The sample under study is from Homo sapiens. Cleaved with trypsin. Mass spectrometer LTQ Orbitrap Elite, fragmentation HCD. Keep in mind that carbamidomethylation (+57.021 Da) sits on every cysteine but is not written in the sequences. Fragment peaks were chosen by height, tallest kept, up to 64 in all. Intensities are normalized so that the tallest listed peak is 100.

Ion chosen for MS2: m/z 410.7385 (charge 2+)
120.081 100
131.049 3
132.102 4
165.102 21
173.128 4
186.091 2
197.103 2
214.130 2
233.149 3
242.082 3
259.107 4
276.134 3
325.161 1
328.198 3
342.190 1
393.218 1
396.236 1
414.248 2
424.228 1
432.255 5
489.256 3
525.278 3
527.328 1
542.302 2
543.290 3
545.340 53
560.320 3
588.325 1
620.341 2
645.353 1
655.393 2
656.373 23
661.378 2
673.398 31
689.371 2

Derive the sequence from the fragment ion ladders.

The precursor sits at m/z 410.7385 with charge 2+, so the neutral mass is 819.462 Da.

For the y series, read from the C-terminus and start from water plus a proton (19.018):
y1 132.102: +113.084 = L/I
y2 233.149: +101.047 = T
y 545.340: +312.191 = a gap consistent with R + R
y 673.398: +128.058 = Q
From: last y ion; to: whole peptide (MH+); difference: 147.07 = F

Start at 1.007 (a proton) and follow the b series from the N-terminus:
b2 276.134: +275.127 = a gap that fits F + Q, or K + M(+15.99) (order open)
b4 489.256: +213.122 = a gap that fits G + R, or N + V (order open)
b5 588.325: +99.069 = V
b6 689.371: +101.046 = T
How far from the last b ion to MH+ minus water? 113.09 = L/I

These singly charged ions give only part of the sequence: FQ{213.122}VTL. Read L as L or I.

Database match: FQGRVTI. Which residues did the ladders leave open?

GR accounts for the 213.122 gap (calc. 213.123).
Calculated mass 819.460 Da; observed 819.462 Da.

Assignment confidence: confident
Marked peaks:
120.081 → imm. F
132.102 → y1+
214.130 → int(GR)
233.149 → y2+
259.107 → b2-NH3+
276.134 → b2+
328.198 → y6-H2O++
342.190 → int(QGR)
414.248 → int(GRVT)
489.256 → b4+
527.328 → y5-H2O+
545.340 → y5+
588.325 → b5+
655.393 → y6-H2O+
656.373 → y6-NH3+
661.378 → a6+
673.398 → y6+
689.371 → b6+